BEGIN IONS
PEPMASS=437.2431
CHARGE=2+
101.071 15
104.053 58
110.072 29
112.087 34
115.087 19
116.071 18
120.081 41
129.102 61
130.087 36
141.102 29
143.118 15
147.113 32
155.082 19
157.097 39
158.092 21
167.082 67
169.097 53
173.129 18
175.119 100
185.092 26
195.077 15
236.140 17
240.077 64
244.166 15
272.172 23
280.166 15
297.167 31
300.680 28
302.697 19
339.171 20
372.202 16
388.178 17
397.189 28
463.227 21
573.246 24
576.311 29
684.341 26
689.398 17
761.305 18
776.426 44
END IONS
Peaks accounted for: 112.087 -> imm(R-NH3), 157.097 -> a2, 158.092 -> y1-NH3, 167.082 -> b2-H2O, 175.119 -> y1, 185.092 -> b2, 280.166 -> b3-H2O, 463.227 -> y4, 576.311 -> y5, 689.398 -> y6, 776.426 -> y7
Leading candidate: PSLINSSR
ID confidence: 99%
Modifications: none; Chemical formula: C36H64N12O13; Theoretical neutral mass: 872.4716 Da; Precursor mass error: +0.1 ppm; Explained intensity: 34%; Bond coverage: 5 of 7; Precursor neutral mass: 872.472 Da; Termini: one end was not made by the enzyme; Order not fixed by the main ion series: N5-S7

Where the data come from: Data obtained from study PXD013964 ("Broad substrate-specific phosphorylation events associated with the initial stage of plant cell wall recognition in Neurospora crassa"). Taxonomy: Neurospora crassa. Sample conditions: strain: FGSC 2489; genotype: wild type; medium: Vogel's salts, pre-grown on 2% sucrose; treatment: cellobiose; dose: 0.5%; time: 2 minute; extract: IMAC phosphopeptide enrichment. The proteins had been digested by trypsin. MS used: Q Exactive.